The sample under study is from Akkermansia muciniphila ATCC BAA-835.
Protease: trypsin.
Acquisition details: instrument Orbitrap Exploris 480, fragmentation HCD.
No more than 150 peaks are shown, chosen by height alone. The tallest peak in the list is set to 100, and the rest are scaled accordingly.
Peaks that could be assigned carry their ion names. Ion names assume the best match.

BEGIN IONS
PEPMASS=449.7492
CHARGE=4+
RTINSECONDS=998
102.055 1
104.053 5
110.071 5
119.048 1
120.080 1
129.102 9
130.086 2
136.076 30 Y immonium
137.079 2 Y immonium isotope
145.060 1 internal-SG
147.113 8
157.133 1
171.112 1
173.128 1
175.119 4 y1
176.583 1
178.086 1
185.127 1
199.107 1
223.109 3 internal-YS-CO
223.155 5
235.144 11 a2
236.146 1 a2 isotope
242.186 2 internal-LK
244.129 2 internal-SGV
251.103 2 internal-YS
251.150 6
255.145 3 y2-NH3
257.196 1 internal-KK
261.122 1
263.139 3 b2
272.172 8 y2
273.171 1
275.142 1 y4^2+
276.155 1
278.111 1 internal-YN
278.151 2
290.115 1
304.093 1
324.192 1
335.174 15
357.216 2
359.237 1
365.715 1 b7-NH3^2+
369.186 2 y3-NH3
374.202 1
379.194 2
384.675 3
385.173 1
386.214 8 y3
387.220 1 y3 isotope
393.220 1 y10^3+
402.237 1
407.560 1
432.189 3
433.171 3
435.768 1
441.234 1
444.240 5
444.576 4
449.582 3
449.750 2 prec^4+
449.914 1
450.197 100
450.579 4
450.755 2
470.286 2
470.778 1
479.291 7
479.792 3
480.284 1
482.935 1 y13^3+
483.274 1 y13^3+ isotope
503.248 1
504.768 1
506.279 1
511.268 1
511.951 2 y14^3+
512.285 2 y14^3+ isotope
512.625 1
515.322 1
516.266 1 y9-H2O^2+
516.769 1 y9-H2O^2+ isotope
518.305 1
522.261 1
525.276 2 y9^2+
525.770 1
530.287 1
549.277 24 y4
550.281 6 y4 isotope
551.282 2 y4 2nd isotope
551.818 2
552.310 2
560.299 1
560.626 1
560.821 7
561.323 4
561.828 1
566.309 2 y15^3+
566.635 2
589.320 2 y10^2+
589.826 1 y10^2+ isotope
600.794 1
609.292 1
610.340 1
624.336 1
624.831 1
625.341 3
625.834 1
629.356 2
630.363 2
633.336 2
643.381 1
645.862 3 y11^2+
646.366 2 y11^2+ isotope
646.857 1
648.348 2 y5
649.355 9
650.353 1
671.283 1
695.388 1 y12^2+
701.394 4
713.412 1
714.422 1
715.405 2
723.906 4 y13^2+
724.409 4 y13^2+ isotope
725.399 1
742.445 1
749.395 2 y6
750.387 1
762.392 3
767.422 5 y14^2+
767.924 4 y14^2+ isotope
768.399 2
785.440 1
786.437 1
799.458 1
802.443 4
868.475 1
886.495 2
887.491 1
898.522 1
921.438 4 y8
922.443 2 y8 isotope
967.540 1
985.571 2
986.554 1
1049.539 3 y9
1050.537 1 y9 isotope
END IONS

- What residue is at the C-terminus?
  Arginine, R.

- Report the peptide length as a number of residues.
  16 residues long.

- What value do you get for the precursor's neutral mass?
  Subtract 1.00728 from the m/z and multiply the result by 4: 1794.968 Da.

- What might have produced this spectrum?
  1. VYSGVLKKGDTVYNPR: very strong, 99%